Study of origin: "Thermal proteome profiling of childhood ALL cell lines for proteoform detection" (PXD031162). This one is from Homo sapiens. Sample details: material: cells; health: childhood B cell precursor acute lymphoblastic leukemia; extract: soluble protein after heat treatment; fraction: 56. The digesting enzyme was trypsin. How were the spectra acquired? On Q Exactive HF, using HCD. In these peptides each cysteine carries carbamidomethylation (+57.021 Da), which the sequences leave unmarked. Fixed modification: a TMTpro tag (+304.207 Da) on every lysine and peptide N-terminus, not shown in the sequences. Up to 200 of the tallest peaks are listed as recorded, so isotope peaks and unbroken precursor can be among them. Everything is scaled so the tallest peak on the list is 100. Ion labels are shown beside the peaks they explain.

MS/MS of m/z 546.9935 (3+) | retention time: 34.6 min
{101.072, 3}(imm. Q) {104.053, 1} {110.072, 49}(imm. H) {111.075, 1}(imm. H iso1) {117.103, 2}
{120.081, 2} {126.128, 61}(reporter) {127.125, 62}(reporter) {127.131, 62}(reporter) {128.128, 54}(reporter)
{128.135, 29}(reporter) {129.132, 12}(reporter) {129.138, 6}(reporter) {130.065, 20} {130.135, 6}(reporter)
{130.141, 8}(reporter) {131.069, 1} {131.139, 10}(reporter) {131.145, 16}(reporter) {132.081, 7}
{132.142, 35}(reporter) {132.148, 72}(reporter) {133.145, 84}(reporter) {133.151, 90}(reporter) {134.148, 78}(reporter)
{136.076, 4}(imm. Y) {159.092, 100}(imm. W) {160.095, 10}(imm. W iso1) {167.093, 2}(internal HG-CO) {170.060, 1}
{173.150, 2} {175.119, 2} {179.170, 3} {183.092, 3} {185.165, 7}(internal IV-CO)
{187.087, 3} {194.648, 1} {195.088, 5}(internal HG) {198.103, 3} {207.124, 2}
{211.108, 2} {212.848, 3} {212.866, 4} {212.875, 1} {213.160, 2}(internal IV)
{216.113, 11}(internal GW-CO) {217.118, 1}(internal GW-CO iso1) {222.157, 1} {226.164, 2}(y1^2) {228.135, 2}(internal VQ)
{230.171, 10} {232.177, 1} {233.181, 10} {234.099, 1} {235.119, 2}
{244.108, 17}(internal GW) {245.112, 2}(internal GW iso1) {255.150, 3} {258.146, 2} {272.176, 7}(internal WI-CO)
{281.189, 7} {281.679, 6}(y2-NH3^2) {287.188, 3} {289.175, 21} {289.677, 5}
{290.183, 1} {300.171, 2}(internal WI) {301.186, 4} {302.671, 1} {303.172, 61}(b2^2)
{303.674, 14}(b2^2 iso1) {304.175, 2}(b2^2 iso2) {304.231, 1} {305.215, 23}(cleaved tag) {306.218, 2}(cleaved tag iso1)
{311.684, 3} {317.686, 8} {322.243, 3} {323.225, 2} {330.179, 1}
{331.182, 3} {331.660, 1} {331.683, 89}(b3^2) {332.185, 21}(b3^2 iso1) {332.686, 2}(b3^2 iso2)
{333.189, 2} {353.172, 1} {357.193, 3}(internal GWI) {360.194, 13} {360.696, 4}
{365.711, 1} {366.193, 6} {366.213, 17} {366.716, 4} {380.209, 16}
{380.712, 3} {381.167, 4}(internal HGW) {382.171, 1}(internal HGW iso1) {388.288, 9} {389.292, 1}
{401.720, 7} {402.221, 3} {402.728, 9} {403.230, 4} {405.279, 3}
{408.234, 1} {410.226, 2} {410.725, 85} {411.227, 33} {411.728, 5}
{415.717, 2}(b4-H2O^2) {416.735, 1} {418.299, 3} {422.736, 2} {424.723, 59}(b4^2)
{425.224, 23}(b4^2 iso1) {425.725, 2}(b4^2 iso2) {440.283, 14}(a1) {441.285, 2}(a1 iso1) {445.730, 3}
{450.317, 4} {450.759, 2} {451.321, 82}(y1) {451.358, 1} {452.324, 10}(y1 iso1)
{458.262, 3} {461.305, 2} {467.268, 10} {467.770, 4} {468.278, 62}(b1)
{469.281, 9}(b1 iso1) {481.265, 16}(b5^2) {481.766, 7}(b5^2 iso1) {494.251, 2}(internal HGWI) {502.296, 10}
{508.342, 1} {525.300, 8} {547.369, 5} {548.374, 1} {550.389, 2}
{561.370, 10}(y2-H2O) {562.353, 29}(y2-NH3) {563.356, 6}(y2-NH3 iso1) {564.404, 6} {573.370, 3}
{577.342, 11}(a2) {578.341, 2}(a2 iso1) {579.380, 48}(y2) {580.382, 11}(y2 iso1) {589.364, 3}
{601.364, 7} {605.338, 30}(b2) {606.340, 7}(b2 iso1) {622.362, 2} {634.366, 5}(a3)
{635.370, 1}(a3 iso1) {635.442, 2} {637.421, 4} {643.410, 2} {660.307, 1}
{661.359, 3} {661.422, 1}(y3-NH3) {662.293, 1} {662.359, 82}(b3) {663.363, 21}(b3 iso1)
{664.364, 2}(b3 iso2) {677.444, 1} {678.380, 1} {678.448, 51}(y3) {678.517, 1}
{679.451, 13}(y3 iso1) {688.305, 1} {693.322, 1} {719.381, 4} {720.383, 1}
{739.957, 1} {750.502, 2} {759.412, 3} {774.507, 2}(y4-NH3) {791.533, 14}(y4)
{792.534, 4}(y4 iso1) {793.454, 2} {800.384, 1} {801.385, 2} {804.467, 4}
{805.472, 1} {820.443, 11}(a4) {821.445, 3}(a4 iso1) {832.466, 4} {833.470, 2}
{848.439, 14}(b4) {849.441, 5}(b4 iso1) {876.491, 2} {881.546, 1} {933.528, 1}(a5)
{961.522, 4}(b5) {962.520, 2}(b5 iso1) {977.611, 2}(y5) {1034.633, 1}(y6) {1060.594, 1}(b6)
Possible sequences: {"YHGWIVQK": "very strong, 99%"}
Modifications: only the fixed ones
Elemental formula: C66[13C]14H121N15[15N]4O17
Calculated monoisotopic mass: 1637.9539 Da
Matched intensity: 78%
Backbone bonds with an ion: 7 of 7
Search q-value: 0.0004
Order taken from the database: none